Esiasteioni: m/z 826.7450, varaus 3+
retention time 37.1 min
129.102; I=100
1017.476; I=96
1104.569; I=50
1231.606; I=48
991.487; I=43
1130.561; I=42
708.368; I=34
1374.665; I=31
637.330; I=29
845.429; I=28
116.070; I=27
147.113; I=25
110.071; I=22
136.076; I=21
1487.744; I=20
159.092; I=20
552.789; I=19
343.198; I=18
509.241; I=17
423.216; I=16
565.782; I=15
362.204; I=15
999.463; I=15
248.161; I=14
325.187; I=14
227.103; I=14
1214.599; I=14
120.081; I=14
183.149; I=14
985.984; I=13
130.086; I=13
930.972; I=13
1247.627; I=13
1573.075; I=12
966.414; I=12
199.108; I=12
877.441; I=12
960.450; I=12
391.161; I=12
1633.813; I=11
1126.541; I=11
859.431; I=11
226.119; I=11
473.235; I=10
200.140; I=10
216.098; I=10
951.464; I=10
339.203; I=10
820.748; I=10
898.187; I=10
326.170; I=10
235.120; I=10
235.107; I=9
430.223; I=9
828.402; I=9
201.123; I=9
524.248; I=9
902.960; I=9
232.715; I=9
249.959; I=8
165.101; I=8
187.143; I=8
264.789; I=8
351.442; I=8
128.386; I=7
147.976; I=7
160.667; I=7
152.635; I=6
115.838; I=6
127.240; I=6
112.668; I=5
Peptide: KVDFQGTTNLE[+14.0157]TIGDHAFQNTK
Confidence: 90%
Next best: none
Molecular formula: C108H168N30O37
Calculated monoisotopic mass: 2477.2187 Da
Mass error: -2.2 ppm
Share of listed intensity explained: 73%
Cleavages seen: 14 of 21
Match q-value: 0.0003
Protein: Cell surface protein (CUC04_01265, A0A2G9IEI3)
Protein positions: 419-440
Measured neutral mass: 2477.213 Da
Stretches of unproven order: K1-D3, F4-T8, F18-Q19
Assigned peaks:
129.102 → y1-H2O+
1017.476 → y9+
1104.569 → b10+
1231.606 → y11+
991.487 → b9+
1130.561 → y10+
708.368 → y6+
1374.665 → y12+
637.330 → y5+
845.429 → y7+
116.070 → y2-NH3++
147.113 → y1+
110.071 → imm(H)
1487.744 → y13+
552.789 → b10++
343.198 → b3+
509.241 → y9++
423.216 → y7++
565.782 → y10++
362.204 → y3+
999.463 → y9-H2O+
248.161 → y2+
325.187 → b3-H2O+
120.081 → imm(F)
985.984 → b18-H2O++
130.086 → y1-NH3+
1247.627 → b11+
877.441 → b8+
960.450 → y8+
391.161 → DFQ internal
1633.813 → b15+
859.431 → b8-H2O+
473.235 → b4-NH3+
216.098 → TN internal
820.748 → prec-H2O+++
326.170 → b3-NH3+
430.223 → b8-H2O++
828.402 → y7-NH3+

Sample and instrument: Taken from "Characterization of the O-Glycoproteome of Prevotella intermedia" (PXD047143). Origin (species): Prevotella intermedia ATCC 25611 = DSM 20706. Sample details: strain: ATCC 25611. The enzyme used for digestion was trypsin. The mass spectrometer used for acquisition was Orbitrap Fusion Lumos.